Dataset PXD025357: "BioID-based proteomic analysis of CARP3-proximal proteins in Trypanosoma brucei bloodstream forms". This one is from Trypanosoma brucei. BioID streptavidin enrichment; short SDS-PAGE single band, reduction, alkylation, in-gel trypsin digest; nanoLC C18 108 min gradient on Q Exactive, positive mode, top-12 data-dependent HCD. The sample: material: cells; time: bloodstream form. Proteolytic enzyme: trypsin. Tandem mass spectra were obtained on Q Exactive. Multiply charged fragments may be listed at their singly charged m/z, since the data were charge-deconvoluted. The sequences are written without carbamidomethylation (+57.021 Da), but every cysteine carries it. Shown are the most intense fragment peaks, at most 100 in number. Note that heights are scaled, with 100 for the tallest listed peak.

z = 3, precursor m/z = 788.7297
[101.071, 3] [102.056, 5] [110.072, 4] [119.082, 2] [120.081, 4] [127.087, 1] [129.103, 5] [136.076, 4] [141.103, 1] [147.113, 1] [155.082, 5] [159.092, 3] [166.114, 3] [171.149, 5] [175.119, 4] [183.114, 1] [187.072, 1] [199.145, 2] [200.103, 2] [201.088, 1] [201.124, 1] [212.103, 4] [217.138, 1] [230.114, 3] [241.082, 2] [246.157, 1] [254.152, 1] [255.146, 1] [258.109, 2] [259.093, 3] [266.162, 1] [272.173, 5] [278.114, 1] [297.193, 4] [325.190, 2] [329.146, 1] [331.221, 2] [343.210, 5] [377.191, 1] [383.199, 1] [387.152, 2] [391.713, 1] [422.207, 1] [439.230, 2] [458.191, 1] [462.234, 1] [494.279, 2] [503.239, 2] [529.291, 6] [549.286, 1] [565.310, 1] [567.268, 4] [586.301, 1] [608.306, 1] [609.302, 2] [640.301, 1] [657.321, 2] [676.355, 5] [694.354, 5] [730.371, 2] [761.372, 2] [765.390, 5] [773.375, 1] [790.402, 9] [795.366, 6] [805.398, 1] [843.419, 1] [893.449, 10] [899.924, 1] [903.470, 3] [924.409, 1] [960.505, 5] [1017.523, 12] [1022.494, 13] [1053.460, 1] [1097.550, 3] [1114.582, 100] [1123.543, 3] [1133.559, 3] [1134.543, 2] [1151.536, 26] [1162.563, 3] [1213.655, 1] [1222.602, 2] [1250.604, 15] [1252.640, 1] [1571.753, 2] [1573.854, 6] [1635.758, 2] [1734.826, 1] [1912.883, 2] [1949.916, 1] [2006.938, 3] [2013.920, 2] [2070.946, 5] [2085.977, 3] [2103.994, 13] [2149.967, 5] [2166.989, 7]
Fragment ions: 175.119 (y1 +R), 272.173 (y2 +P), 343.210 (y3 +A), 529.291 (y4 +W), 676.355 (y5 +F), 790.402 (y6 +N), 960.505 (y8 +GI), 1017.523 (y9 +G), 1114.582 (y10 +P), 1213.655 (y11 +V), 266.162 (b2 +KH), 494.279 (b4 +EV), 565.310 (b5 +A), 694.354 (b6 +E), 765.390 (b7 +A), 383.199 (b7^2), 893.449 (b8 +Q), 1022.494 (b9 +E), 1151.536 (b10 +E), 1250.604 (b11 +V), 255.146 (y2-NH3), 773.375 (y6-NH3), 1097.550 (y10-NH3), 549.286 (y10-NH3^2), 377.191 (b3-H2O), 503.239 (b9-NH3^2), 567.268 (b10-H2O^2), 1123.543 (a10), 1222.602 (a11), 127.087 (int(PG-CO)), 155.082 (int(PG)), 200.103 (int(AQ)), 201.088 (int(AE)), 212.103 (int(PGG)), 230.114 (int(QE-CO)), 241.082 (int(EE-H2O)), 254.152 (int(VPG)), 258.109 (int(QE)), 259.093 (int(EE)), 325.190 (int(PGGI)), 329.146 (int(EAQ)), 387.152 (int(QEE)), 439.230 (int(PGGIN)), 458.191 (int(EAQE)), 586.301 (int(PGGINF)), 101.071 (imm. Q), 102.056 (imm. E), 110.072 (imm. H), 120.081 (imm. F), 159.092 (imm. W)
Top candidate: KHEVAEAQEEVPGGINFWAPR (0.99)
Modifications: none
Molecular formula: C106H158N30O32
Matched intensity: 70%
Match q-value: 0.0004
Source protein: Aquaglyceroporin (Small solute channel), putative (Tb10.61.2650, Q388I6)
Residues: 37-57
Neutral mass: 2363.167 Da